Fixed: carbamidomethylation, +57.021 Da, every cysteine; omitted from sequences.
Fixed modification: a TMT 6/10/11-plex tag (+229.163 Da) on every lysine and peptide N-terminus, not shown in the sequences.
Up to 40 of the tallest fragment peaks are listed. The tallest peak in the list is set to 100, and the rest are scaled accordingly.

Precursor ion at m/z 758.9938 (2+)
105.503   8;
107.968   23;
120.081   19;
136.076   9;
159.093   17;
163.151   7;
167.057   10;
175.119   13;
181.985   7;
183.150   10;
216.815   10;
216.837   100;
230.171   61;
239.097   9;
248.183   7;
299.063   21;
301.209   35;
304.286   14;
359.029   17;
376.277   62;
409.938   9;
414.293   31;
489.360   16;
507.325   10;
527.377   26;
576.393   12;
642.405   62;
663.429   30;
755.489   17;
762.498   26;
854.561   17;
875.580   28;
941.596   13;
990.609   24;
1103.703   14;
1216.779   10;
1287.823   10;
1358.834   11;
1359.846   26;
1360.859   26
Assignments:
m/z 376.277: y1
m/z 489.360: y2
m/z 576.393: y3
m/z 663.429: y4
m/z 762.498: y5
m/z 875.580: y6
m/z 990.609: y7
m/z 1103.703: y8
m/z 1216.779: y9
m/z 301.209: b1
m/z 414.293: b2
m/z 527.377: b3
m/z 642.405: b4
m/z 755.489: b5
m/z 854.561: b6
m/z 941.596: b7
m/z 230.171: whole tag
Best match: ALLDIVSSLK [0.99]
PTMs: only the fixed ones | Formula: C64[13C]8H127N13[15N]2O19 | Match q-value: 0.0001 | Protein match: Acyl-CoA 6-desaturase (Fads2, Q9Z122) | Position in protein: 422-431 | Organism: Rattus norvegicus | Residues whose order the peaks leave open: none

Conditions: Sample origin: Rattus norvegicus. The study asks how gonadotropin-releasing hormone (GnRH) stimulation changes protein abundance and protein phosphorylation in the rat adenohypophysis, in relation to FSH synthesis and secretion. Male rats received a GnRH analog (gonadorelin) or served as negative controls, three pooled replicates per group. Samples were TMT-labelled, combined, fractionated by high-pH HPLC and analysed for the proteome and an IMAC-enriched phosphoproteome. Conditions of this sample: material: adenohypophysis; multiplexed conditions: negative control and GnRH (gonadorelin) treated. The protease here was trypsin. How were the spectra acquired? On Q Exactive HF, using HCD.